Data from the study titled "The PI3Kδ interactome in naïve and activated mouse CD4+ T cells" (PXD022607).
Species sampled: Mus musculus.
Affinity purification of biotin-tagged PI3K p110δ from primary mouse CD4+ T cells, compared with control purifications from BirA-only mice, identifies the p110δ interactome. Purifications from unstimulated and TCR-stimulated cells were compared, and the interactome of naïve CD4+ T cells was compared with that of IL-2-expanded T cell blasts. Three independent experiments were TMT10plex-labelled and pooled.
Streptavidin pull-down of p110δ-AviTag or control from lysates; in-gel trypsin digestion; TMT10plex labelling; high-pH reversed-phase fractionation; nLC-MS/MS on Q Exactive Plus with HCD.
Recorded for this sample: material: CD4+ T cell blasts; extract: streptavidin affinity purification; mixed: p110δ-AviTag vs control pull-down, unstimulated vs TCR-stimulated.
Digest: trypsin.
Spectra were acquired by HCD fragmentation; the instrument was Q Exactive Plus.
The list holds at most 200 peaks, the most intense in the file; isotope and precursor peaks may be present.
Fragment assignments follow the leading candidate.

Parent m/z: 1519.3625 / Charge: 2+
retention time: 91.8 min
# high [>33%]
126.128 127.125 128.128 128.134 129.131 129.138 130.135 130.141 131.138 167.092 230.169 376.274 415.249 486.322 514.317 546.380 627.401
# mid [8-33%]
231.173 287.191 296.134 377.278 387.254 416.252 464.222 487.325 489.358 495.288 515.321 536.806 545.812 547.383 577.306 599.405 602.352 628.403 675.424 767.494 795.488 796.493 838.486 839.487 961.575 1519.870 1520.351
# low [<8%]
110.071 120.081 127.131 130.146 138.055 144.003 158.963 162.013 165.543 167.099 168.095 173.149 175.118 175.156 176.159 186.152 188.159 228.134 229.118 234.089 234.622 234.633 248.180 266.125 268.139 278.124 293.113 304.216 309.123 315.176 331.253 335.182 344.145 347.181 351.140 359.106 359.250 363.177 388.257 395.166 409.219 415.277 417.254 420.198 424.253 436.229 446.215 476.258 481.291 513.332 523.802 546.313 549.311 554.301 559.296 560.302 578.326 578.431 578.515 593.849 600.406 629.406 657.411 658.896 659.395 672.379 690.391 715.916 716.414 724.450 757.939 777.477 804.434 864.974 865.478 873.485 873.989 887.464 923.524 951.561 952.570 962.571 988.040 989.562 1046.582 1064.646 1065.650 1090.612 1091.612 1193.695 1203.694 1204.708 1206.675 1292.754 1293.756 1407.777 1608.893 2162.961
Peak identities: 376.27 is y1 +K[TMT6plex], 489.36 is y2 +I, 546.38 is y3 +G, 675.42 is y4 +E, 838.49 is y5 +Y, 951.56 is y6 +I, 1064.65 is y7 +L, 1193.70 is y8 +E, 1292.75 is y9 +V, 1407.78 is y10 +D, 287.19 is b1 +[TMT6plex]-G, 415.25 is b2 +Q, 514.32 is b3 +V, 627.40 is b4 +L, 724.45 is b5 +P, 795.49 is b6 +A, 989.56 is b7 +H[Carbamidomethyl], 1090.61 is b8 +T, 1203.69 is b9 +L, 715.92 is b11++ +LN, 873.49 is b14++ +TVD, 359.25 is y1-NH3, 657.41 is y4-H2O, 777.48 is b6-H2O, 864.97 is b14-NH3++, 387.25 is a2, 486.32 is a3, 599.41 is a4, 767.49 is a6, 961.58 is a7, 228.13 is internal QV, 229.12 is internal VE, 266.13 is internal AH[Carbamidomethyl], 268.14 is internal H[Carbamidomethyl]T-CO, 278.12 is internal H[Carbamidomethyl]T-H2O, 293.11 is internal YE, 296.13 is internal H[Carbamidomethyl]T, 344.15 is internal DVE, 363.18 is internal PAH[Carbamidomethyl], 409.22 is internal H[Carbamidomethyl]TL, 464.22 is internal PAH[Carbamidomethyl]T, 476.26 is internal LPAH[Carbamidomethyl], 577.31 is internal PAH[Carbamidomethyl]TL, 690.39 is internal PAH[Carbamidomethyl]TLL, 110.07 is Imm-H, 230.17 is intact tag, 126.13 is reporter ion, 127.13 is reporter ion, 127.13 is reporter ion, 128.13 is reporter ion, 128.13 is reporter ion, 129.13 is reporter ion, 129.14 is reporter ion, 130.14 is reporter ion, 130.14 is reporter ion, 130.15 is reporter ion, 131.14 is reporter ion, 231.17 is intact tag iso1, 377.28 is y1 iso1, 388.26 is a2 iso1, 416.25 is b2 iso1, 417.25 is b2 iso2, 487.33 is a3 iso1, 515.32 is b3 iso1, 547.38 is y3 iso1, 600.41 is a4 iso1, 628.40 is b4 iso1, 629.41 is b4 iso2, 716.41 is b11++ iso1, 796.49 is b6 iso1, 839.49 is y5 iso1, 865.48 is b14-NH3++ iso1, 873.99 is b14++ iso1, 952.57 is y6 iso1, 962.57 is a7 iso1, 1065.65 is y7 iso1, 1091.61 is b8 iso1, 1204.71 is b9 iso1
First choice: [TMT6plex]-GQVLPAH[Carbamidomethyl]TLLNTVDVELIYEGIK[TMT6plex] - 90%
PTMs: a TMT 6/10/11-plex tag on the N-terminus, carbamidomethylation on H7 and a TMT 6/10/11-plex tag on K23
Elemental formula: C133[13C]8H231N31[15N]2O40
Theoretical neutral mass: 3036.7265 Da
Precursor mass error: -5.3 ppm
Share of listed intensity explained: 83%
Protein match: Acetyl-CoA carboxylase 1 (Acaca, Q5SWU9)
Organism: Mus musculus
Observed mass: 3036.710 Da
Order not fixed by the main ion series: L10-N11, T12-V13